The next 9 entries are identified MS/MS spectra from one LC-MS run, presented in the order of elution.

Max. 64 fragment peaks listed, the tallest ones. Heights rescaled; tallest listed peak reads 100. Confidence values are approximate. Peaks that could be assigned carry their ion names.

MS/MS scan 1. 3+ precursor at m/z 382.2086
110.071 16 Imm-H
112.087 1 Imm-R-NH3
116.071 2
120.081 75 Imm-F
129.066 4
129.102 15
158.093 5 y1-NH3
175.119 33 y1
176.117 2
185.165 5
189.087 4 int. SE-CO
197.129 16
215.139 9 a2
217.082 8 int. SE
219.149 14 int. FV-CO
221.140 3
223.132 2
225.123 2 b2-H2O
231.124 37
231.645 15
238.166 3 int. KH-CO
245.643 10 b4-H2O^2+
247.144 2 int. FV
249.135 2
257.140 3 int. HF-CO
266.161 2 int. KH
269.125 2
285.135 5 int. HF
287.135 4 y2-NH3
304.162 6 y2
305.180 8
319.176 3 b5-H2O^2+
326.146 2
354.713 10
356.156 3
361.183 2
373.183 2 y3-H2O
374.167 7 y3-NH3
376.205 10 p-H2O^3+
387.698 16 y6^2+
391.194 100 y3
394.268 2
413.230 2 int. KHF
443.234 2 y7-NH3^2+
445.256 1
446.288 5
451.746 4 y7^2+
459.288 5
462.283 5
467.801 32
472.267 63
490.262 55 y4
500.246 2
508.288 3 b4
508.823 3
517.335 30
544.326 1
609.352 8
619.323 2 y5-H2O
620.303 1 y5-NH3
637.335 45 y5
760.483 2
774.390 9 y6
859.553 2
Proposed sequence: EIKHFVSER, probability 99%
Modified residues: none | Bond coverage: 7 of 8 | Order not fixed by the main ion series: E1-I2

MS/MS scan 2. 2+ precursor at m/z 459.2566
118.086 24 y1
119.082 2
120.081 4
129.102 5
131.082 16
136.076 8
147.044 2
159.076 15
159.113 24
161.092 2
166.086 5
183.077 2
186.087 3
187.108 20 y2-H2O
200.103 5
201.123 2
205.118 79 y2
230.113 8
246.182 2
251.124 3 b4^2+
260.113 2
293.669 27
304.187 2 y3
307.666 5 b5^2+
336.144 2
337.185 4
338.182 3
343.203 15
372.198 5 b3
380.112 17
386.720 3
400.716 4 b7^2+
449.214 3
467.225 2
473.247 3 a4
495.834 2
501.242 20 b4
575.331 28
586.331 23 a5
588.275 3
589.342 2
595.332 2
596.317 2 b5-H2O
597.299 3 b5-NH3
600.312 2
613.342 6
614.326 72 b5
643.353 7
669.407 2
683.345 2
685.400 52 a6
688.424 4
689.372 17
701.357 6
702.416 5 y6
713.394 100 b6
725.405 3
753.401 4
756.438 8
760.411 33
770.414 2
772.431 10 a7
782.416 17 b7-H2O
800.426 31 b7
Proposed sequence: SQREIVSV, probability 99%
Modified residues: none | Bond coverage: 6 of 7 | Order not fixed by the main ion series: S1-Q2
Looks chimeric with: SAANPRGVF (2+, m/z 459.74): b2 159.076, y1 166.086, b3 230.113, y5 575.331, y6 689.372, b8 753.401, y7 760.411

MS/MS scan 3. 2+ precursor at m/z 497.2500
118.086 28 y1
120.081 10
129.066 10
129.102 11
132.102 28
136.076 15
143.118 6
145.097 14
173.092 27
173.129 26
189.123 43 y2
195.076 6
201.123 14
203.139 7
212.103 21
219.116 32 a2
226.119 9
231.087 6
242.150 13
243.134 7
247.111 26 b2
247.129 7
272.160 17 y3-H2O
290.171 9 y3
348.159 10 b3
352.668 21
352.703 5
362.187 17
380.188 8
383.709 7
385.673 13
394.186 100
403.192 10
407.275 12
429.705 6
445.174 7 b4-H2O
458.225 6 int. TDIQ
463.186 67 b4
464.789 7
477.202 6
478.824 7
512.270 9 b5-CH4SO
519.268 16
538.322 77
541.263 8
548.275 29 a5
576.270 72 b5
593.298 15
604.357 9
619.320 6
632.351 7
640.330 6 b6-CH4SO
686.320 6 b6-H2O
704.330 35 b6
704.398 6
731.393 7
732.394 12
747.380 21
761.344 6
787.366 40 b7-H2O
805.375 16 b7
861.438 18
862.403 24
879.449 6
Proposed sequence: M(+15.99)VTDIQTAV, probability 99%
Modified residues: oxidation on M1 | Bond coverage: 7 of 8 | Order not fixed by the main ion series: M1-V2

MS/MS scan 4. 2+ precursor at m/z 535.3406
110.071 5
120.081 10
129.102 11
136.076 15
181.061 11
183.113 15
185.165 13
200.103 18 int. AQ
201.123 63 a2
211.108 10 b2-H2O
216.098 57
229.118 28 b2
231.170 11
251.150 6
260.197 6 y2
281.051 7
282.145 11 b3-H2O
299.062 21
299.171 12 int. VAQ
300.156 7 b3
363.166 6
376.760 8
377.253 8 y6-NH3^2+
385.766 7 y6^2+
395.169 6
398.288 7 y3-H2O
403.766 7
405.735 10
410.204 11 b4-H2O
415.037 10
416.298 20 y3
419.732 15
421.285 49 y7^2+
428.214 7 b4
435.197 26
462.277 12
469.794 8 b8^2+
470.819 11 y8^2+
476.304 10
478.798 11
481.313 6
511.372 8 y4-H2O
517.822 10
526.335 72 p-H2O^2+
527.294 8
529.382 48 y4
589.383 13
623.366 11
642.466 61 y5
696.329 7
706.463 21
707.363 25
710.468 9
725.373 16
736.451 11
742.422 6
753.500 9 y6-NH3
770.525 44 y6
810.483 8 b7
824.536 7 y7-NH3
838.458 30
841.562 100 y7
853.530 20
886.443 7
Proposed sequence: EVAQIIRKL, probability 99%
Modified residues: none | Bond coverage: 8 of 8 | Order not fixed by the main ion series: none

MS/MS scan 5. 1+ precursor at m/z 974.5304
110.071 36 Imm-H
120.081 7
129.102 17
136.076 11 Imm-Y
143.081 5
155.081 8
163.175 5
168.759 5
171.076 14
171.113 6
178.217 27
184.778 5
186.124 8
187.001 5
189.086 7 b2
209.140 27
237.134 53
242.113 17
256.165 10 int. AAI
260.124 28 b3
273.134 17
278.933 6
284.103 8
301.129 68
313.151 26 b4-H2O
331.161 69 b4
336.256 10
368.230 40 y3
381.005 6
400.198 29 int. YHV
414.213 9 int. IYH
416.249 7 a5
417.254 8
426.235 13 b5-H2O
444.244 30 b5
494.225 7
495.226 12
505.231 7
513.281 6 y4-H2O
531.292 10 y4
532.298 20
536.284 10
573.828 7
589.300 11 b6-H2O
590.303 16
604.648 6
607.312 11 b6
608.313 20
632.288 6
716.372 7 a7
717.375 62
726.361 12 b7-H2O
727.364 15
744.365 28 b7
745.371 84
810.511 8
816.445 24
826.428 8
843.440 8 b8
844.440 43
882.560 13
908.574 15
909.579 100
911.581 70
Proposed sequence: TSAAIYHVL, probability 99%
Modified residues: none | Bond coverage: 7 of 8 | Order not fixed by the main ion series: T1-S2

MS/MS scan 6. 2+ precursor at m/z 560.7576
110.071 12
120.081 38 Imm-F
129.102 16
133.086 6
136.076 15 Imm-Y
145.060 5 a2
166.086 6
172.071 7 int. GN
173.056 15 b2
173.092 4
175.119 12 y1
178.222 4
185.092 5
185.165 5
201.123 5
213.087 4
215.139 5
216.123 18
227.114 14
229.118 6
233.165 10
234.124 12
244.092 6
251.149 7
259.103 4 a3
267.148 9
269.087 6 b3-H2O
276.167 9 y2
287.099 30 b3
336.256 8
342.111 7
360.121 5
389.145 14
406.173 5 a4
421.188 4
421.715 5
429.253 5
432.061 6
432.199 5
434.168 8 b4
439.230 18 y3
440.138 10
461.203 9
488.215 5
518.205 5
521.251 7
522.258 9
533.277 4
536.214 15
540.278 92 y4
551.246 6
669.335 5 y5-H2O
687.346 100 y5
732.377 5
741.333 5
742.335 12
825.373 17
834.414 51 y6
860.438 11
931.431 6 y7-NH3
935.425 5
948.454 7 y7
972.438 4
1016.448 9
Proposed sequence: DGNFFTYTR, probability 99%
Modified residues: none | Bond coverage: 7 of 8 | Order not fixed by the main ion series: D1-G2

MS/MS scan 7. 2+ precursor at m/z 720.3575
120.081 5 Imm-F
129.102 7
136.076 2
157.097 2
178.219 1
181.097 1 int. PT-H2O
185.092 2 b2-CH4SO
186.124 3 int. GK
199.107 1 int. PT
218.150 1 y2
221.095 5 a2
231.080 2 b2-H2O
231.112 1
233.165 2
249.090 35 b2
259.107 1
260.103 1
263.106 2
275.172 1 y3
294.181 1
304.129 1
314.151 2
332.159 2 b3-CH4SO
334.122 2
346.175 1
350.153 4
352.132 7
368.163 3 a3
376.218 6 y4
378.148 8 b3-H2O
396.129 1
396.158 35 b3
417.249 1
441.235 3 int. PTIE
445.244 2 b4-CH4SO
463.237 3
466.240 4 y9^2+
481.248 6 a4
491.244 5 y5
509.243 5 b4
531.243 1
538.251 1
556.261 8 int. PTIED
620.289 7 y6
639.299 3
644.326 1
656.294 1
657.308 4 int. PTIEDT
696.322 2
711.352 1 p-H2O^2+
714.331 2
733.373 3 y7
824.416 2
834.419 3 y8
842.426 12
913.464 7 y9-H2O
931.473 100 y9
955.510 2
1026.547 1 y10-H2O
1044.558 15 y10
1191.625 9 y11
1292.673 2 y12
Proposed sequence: M(+15.99)TFIPTIEDTGKA, probability 99%
Modified residues: oxidation on M1 | Bond coverage: 11 of 12 | Order not fixed by the main ion series: K12-A13

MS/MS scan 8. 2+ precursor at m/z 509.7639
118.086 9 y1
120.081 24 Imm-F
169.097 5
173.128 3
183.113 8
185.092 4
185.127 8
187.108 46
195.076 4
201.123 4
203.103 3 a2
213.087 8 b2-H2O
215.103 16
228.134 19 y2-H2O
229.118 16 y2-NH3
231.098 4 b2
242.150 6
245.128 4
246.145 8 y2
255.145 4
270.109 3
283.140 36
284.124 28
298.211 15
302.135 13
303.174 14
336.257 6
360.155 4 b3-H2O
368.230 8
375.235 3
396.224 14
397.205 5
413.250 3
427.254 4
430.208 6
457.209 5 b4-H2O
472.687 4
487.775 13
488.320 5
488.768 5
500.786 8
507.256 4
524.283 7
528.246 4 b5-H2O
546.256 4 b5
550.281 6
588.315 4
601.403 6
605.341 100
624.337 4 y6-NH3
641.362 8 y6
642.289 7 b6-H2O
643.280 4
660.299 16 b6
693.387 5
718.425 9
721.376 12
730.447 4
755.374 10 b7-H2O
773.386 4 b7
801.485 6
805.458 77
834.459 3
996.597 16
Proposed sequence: ETFPANIQV, probability 99%
Modified residues: none | Bond coverage: 6 of 8 | Order not fixed by the main ion series: E1-T2, P4-A5

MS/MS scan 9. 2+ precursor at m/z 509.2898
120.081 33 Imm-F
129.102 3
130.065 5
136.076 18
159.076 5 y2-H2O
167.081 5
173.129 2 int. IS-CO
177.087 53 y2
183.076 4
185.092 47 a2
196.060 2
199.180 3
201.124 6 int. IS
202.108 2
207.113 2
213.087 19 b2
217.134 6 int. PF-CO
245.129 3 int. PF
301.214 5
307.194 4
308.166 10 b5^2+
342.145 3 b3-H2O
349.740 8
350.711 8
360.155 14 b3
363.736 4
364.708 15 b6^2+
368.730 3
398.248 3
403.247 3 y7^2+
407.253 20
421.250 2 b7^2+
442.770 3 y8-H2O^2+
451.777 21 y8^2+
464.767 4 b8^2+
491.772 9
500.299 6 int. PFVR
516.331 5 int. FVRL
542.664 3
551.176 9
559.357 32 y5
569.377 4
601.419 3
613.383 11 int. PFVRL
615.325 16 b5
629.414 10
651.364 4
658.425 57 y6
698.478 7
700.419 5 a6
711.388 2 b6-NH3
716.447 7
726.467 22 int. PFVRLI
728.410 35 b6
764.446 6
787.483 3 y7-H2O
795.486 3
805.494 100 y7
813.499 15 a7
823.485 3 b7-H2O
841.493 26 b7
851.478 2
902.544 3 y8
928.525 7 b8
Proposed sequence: DPFVRLISA, probability 99%
Modified residues: none | Bond coverage: 8 of 8 | Order not fixed by the main ion series: none

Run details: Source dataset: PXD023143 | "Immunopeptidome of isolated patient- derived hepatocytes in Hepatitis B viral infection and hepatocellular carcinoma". Sample source (organism): Homo sapiens. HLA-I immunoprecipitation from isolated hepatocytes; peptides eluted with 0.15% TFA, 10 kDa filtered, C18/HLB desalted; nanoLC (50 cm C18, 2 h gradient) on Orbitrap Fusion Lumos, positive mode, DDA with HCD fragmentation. Sample conditions: extract: HLA-I bound peptides (immunoprecipitation). The peptides were measured without protease digestion. Instrument = Orbitrap Fusion Lumos; fragmentation = HCD.